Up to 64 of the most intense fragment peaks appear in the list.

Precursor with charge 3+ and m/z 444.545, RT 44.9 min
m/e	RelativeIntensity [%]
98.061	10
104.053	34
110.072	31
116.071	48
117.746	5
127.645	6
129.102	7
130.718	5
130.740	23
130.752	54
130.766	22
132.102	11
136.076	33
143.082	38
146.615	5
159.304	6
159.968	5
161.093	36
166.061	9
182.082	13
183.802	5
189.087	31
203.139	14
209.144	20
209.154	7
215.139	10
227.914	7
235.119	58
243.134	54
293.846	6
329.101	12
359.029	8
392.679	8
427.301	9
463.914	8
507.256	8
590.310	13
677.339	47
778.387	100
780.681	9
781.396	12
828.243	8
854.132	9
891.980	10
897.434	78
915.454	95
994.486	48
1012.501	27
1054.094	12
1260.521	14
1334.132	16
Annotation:
132.10 → y1
590.31 → y5
677.34 → y6
778.39 → y7
915.45 → y8
1012.50 → y9
189.09 → b2
897.43 → y8-H2O
994.49 → y9-H2O
161.09 → a2
235.12 → int. PH
104.05 → Imm-M
110.07 → Imm-H
Sequence: STMPHTSGMNRL (99%)
PTMs: none; Chemical formula: C53H90N18O18S2; Calculated mass: 1330.6122 Da; Explained intensity: 52%; Source protein: Forkhead box protein O1 (FOXO1, Q12778); Protein positions: 544-555; Residues the ladder does not order: S1-T2, G8-R11

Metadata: Derived from Homo sapiens. Sample conditions: material: ovarian tumor tissue; clinical group: high-grade serous ovarian carcinoma; extract: MHC class I immunoprecipitated peptides (W6/32). No protease digestion was performed before the peptides were measured. Data acquired on Q Exactive HF.